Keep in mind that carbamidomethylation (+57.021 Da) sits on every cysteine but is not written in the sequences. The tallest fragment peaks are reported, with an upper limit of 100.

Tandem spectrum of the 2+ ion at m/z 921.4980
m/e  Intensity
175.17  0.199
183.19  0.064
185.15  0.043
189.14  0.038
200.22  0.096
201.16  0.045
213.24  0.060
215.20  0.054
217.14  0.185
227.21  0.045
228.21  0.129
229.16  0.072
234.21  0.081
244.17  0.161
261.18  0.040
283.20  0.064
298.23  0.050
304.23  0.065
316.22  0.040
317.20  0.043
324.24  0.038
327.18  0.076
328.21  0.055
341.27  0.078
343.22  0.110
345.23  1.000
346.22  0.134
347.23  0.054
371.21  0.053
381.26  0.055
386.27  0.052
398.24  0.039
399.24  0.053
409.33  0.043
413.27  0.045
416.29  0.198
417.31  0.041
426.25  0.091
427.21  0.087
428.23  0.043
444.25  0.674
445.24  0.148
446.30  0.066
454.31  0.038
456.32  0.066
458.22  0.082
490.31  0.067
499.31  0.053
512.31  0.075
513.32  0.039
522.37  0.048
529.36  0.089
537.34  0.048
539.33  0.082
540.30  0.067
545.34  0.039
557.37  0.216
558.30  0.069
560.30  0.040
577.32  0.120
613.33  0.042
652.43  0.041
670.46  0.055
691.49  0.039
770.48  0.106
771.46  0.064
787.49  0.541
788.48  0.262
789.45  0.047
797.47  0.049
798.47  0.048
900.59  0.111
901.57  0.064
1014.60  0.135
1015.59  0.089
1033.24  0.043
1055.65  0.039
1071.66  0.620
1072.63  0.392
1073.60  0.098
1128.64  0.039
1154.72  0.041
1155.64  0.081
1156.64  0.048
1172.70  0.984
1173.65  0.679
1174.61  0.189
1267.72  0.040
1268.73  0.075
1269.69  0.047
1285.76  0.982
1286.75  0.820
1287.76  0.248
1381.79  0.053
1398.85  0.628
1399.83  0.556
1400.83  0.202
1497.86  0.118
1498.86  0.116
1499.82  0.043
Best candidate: TDQVIITGNLPLSWER
Certainty: 99%
Close rivals: none
Elemental formula: C82H132N22O26 | Share of listed intensity explained: 75% | Cleavages seen: 13 of 15 | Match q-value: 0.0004 | Observed mass: 1840.981 Da | Order taken from the database: T1-D2, P11-L12
Assigned peaks: y1 at 175.17 | y2 at 304.23 | y3 at 490.31 | y4 at 577.32 | y6 at 787.49 | y7 at 900.59 | y8 at 1014.60 | y9 at 1071.66 | y10 at 1172.70 | y11 at 1285.76 | y12 at 1398.85 | y13 at 1497.86 | b2 at 217.14 | b3 at 345.23 | b4 at 444.25 | b5 at 557.37 | b6 at 670.46 | b7 at 771.46 | b10 at 1055.65 | y4-NH3 at 560.30 | y6-NH3 at 770.48 | y10-H2O at 1154.72 | y10-NH3 at 1155.64 | y11-H2O at 1267.72 | y11-NH3 at 1268.73 | y12-NH3 at 1381.79 | b3-H2O at 327.18 | b4-H2O at 426.25 | b5-H2O at 539.33 | b6-H2O at 652.43 | a2 at 189.14 | a3 at 317.20 | a4 at 416.29 | a5 at 529.36 | b4 13C at 445.24 | b5 13C at 558.30 | y6 13C at 788.48 | y7 13C at 901.57 | y8 13C at 1015.59 | y9 13C at 1072.63 | y10-NH3 13C at 1156.64 | y10 13C at 1173.65 | y11-NH3 13C at 1269.69 | y11 13C at 1286.75 | y12 13C at 1399.83 | y13 13C at 1498.86

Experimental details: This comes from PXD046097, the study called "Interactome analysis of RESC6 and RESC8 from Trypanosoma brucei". Derived from Trypanosoma brucei. Recorded for this sample: strain: procyclic form 29-13; material: mitochondrial extract; extract: streptavidin pulldown of biotinylated proteins; genotype: RESC8-TurboID, RESC14 RNAi. enzyme=trypsin. Tandem mass spectra were obtained on Orbitrap Fusion Lumos by means of HCD fragmentation. The fragment scans are low resolution (about ±0.5 m/z).